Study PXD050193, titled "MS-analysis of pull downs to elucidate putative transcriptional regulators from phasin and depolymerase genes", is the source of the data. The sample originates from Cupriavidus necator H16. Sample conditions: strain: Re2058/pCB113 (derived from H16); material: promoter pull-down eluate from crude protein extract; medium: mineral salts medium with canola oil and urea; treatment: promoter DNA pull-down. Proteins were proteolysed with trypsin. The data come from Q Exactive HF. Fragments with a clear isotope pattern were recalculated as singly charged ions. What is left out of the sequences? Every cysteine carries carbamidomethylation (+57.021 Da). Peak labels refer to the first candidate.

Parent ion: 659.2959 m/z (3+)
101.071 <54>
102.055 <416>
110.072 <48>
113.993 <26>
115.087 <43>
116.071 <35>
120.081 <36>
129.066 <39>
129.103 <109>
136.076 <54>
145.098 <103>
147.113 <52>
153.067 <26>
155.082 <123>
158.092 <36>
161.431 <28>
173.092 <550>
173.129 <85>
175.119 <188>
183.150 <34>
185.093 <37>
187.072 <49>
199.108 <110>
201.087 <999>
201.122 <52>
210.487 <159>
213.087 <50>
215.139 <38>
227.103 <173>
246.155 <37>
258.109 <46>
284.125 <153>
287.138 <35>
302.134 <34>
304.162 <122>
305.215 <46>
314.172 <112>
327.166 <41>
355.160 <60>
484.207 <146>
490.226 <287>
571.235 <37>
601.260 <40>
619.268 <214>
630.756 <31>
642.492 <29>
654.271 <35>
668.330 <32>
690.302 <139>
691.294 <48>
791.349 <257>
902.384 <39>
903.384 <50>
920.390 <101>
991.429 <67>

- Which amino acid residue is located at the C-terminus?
  R, that is, arginine.

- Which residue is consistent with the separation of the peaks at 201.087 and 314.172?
  Peak-to-peak difference 113.085; matches leucine or isoleucine (L/I), residue mass 113.084.

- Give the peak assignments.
  175.119 y(1)+ +R, 304.162 y(2)+ +E, 490.226 y(4)+ +GE, 619.268 y(5)+ +E, 690.302 y(6)+ +A, 791.349 y(7)+ +T, 920.390 y(8)+ +E, 991.429 y(9)+ +A, 201.087 b(2)+ +AE, 314.172 b(3)+ +L, 668.330 b(7)+, 158.092 y(1)-NH3+, 287.138 y(2)-NH3+, 601.260 y(5)-H2O+, 902.384 y(8)-H2O+, 173.092 a(2)+, 101.071 int. GA-CO, 129.066 int. GA, 187.072 int. EG, 199.108 int. PE-CO, 227.103 int. PE, 258.109 int. EGA, 284.125 int. PEG, 302.134 int. TAE, 355.160 int. PEGA, 484.207 int. PEGAE, 571.235 int. PEGAES, 102.055 imm. E

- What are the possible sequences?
  AELPEGAESTAETAEGEER
ID confidence: confident, 99%

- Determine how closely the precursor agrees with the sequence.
  The error is +0.2 ppm, given a calculated m/z of 659.2958.

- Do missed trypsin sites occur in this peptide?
  Count: 0.

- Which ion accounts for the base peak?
  What appears at m/z 201.087 is b(2)+, namely the first 2 residues (AE), charge 1+.